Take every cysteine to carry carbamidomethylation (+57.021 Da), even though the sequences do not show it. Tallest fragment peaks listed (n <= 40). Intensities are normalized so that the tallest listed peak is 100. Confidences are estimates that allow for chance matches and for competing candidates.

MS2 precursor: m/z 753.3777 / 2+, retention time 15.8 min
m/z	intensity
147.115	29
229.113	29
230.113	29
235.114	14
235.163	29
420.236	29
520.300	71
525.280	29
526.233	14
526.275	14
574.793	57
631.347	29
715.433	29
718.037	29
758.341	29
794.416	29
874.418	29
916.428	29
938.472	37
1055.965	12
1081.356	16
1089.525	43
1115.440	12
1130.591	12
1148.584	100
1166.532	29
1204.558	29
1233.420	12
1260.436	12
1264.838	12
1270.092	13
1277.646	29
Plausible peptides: {"VEEPLGSYAPNTTK": "near certain"}
Precursor mass error: -0.1 ppm; Matched intensity: 37%; Backbone bonds with an ion: 7 of 13; Observed mass: 1504.741 Da
Peak labels: 147.115: y_1 | 526.275: y_10(2+) | 574.793: y_11(2+) | 631.347: y_6 | 794.416: y_7 | 938.472: y_9 | 1130.591: y_11-H2O | 1148.584: y_11 | 1277.646: y_12

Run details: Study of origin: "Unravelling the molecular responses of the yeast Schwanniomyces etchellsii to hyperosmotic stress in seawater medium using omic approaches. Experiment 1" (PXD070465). Recorded for this sample: organism: Schwanniomyces etchellsii; strain: CECT 11406; material: yeast cells. The digest was prepared with trypsin. The mass spectrometer used for acquisition was TripleTOF 6600+.